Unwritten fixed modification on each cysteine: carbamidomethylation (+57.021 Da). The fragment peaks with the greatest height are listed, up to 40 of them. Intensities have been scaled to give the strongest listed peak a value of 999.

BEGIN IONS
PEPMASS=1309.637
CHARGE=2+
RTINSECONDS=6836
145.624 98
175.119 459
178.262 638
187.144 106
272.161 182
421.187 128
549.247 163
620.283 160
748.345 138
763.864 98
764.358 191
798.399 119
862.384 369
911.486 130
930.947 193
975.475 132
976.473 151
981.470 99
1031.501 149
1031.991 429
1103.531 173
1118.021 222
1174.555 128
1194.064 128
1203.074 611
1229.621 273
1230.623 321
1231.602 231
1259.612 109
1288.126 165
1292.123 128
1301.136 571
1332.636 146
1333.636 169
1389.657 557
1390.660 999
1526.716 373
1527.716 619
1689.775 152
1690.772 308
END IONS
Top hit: TIGLGDTTGLYHGTQQINQAQMDR - almost certain, 99%
Chemical formula: C109H176N34O39S
Theoretical neutral mass: 2617.2555 Da
Intensity explained: 60%
Backbone bonds with an ion: 14 of 23
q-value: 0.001
Species: Rhizobium etli
Specificity: one end was not made by the enzyme
Order not shown by the fragments: T1-G3, L4-D6, T7-L10, T14-Q15, M22-D23
Assigned peaks:
| m/z | ion |
|---|---|
| 175.119 | y1 |
| 187.144 | a2 |
| 272.161 | b3 |
| 421.187 | y3 |
| 549.247 | y4 |
| 620.283 | y5 |
| 748.345 | y6 |
| 763.864 | y13^2 |
| 798.399 | b9-H2O |
| 862.384 | y7 |
| 911.486 | b10-H2O |
| 975.475 | y8 |
| 976.473 | y8+i |
| 1031.501 | y18^2 |
| 1103.531 | y9 |
| 1194.064 | y22-NH3^2 |
| 1229.621 | b12 |
| 1230.623 | b12+i |
| 1301.136 | parent-NH3^2 |
| 1332.636 | y11 |
| 1333.636 | y11+i |
| 1389.657 | y12 |
| 1526.716 | y13 |
| 1527.716 | y13+i |
| 1689.775 | y14 |
| 1690.772 | y14+i |

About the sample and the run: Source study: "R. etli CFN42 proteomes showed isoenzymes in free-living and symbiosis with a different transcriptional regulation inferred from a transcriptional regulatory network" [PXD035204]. Sample: Rhizobium etli CFN 42. Sample details: strain: CFN42; material: free-living cells; setting: free-living culture; time: 6 h growth; medium: minimal medium with ammonium chloride and succinate. Enzyme used for proteolysis: trypsin. Data were collected with HCD fragmentation on LTQ.